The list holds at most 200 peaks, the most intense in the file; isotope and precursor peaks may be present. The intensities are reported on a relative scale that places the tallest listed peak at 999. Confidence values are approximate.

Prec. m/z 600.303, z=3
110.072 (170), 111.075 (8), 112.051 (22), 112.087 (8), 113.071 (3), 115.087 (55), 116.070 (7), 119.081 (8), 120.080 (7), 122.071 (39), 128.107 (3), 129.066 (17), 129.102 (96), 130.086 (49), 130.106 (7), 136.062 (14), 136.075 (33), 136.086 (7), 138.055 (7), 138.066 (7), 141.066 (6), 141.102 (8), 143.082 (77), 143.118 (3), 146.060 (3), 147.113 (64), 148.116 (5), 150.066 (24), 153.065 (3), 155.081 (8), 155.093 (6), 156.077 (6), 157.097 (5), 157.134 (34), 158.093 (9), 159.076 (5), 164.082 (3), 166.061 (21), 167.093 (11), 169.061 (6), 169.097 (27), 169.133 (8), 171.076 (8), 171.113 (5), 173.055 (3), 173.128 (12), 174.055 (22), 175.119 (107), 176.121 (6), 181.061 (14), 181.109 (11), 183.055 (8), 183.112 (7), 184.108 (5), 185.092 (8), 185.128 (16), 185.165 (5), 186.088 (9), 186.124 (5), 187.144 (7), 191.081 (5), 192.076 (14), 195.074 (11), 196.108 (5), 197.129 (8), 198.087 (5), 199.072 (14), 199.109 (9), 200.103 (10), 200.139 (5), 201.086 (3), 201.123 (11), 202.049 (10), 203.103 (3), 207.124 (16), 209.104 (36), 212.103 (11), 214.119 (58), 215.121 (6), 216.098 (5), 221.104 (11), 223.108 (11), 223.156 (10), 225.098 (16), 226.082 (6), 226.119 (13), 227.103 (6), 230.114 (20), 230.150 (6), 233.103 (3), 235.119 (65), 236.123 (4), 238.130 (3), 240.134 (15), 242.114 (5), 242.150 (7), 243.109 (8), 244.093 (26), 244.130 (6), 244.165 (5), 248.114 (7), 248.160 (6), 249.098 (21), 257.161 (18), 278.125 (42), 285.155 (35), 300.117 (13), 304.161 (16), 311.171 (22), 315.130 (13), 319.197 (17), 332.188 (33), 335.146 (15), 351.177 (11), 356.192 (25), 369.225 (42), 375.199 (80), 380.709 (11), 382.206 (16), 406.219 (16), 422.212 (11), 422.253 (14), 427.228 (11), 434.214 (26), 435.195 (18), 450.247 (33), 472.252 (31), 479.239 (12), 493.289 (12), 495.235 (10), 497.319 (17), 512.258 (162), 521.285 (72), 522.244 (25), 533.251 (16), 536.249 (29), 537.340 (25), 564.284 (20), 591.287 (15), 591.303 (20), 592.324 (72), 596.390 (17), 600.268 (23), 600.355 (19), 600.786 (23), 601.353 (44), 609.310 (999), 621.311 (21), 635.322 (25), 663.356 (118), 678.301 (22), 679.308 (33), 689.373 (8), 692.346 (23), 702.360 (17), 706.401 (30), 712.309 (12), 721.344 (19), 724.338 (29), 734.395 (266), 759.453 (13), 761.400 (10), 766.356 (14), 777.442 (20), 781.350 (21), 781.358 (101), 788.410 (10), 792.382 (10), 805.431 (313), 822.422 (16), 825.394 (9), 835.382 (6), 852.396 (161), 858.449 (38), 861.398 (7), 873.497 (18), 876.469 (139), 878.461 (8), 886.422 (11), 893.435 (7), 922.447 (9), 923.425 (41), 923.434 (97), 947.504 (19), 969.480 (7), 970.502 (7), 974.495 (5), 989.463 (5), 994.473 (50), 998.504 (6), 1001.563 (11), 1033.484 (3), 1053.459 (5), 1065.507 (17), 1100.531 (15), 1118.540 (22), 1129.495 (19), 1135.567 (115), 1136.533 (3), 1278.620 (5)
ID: ALQHAAAAAAAAGDPHAER [99%]
Chemical formula: C75H119N27O25
Intensity explained: 63%
Taxon: Spodoptera frugiperda
Residues the ladder does not order: A1-L2, Q3-H4
Fragment ions: 175.119 = y1 +R, 304.161 = y2 +E, 375.199 = y3 +A, 512.258 = y4 +H, 609.310 = y5 +P, 724.338 = y6 +D, 781.358 = y7 +G, 852.396 = y8 +A, 923.434 = y9 +A, 994.473 = y10 +A, 1065.507 = y11 +A, 1278.620 = y14 +AAA, 185.128 = b2 +AL, 450.247 = b4 +QH, 521.285 = b5 +A, 592.324 = b6 +A, 663.356 = b7 +A, 734.395 = b8 +A, 805.431 = b9 +A, 876.469 = b10 +A, 947.504 = b11 +A, 158.093 = y1-NH3, 495.235 = y4-NH3, 591.303 = y5-H2O, 1118.540 = y12-H2O, 788.410 = b9-NH3, 635.322 = b15-H2O^2, 157.134 = a2, 422.253 = a4, 493.289 = a5, 706.401 = a8, 777.442 = a9, 115.087 = internal-AA-CO, 129.066 = internal-AG, 143.082 = internal-AA, 173.055 = internal-GD, 181.109 = internal-HA-CO, 200.103 = internal-AAG, 201.086 = internal-AE, 207.124 = internal-PH-CO, 209.104 = internal-HA, 214.119 = internal-AAA, 235.119 = internal-PH, 242.150 = internal-LQ, 244.093 = internal-AGD, 285.155 = internal-AAAA, 315.130 = internal-AAGD, 351.177 = internal-HAAA, 110.072 = immonium H, 112.087 = immonium R-NH3, 111.075 = immonium H isotope, 176.121 = y1 isotope, 215.121 = internal-AAA isotope, 236.123 = internal-PH isotope

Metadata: The study covers Spodoptera frugiperda and Trichoplusia ni. The sample: strain: Sf21; material: cells; extract: tryptic peptides, high pH reversed-phase prefractionated; method: MaxQuant Andromeda peak list, HCD FTMS. The digest was prepared with trypsin. Charge deconvolution was applied to those fragments whose charge was readable.